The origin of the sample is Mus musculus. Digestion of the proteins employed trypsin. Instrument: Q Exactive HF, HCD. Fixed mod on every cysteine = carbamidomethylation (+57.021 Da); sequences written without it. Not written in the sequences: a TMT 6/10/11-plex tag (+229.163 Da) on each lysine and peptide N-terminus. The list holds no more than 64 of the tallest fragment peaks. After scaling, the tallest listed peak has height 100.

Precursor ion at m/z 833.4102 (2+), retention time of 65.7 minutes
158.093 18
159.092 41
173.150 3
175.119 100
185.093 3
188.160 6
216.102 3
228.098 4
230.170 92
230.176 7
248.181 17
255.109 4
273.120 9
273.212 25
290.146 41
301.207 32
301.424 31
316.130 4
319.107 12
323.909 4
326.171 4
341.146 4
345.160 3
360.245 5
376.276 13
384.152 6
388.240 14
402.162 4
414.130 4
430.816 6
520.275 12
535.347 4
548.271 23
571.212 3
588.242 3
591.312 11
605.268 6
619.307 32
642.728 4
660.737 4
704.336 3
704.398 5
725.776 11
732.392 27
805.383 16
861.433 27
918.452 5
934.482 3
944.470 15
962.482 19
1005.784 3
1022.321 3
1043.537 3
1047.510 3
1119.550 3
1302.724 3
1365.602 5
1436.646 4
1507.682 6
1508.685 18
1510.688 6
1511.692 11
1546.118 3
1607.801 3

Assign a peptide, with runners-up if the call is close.
ASCALETVWEDR [99%]

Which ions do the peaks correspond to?
y1+ +R = 175.119 | y2+ +D = 290.146 | y4+ +WE = 605.268 | y5+ +V = 704.336 | y6+ +T = 805.383 | y8+ +LE = 1047.510 | y11+ +SCA = 1365.602 | b1+ +A = 301.207 | b2+ +S = 388.240 | b3+ +C = 548.271 | b4+ +A = 619.307 | b5+ +L = 732.392 | b6+ +E = 861.433 | b7+ +T = 962.482 | y1-NH3+ = 158.093 | y2-NH3+ = 273.120 | y3-NH3+ = 402.162 | y4-NH3+ = 588.242 | b7-H2O+ = 944.470 | b8-H2O+ = 1043.537 | a1+ = 273.212 | a2+ = 360.245 | a3+ = 520.275 | a4+ = 591.312 | a5+ = 704.398 | a7+ = 934.482 | internal WE = 316.130 | internal SCA = 319.107 | internal CAL = 345.160 | imm. W = 159.092 | cleaved tag = 230.170